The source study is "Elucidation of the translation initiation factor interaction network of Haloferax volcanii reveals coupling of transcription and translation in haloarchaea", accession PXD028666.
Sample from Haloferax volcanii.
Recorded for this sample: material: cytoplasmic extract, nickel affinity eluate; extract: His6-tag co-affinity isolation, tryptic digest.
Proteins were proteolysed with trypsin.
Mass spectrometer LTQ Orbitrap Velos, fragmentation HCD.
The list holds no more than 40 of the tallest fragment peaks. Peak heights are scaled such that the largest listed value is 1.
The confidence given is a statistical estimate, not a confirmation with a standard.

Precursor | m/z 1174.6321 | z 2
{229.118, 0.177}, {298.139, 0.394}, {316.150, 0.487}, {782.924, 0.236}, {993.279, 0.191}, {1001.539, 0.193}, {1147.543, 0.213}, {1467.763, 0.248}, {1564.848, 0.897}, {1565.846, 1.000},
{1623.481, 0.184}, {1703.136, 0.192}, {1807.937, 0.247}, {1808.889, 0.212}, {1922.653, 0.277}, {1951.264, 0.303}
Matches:
1) LDSIIGGGAPPGNVVLLAGESGAGAR [60%]
Observed mass: 2347.250 Da
Explained peaks:
* 229.118 = b2
* 298.139 = b3-H2O
* 316.150 = b3
* 782.924 = y17²⁺
* 1001.539 = y11
* 1564.848 = y17
* 1565.846 = y17 M+1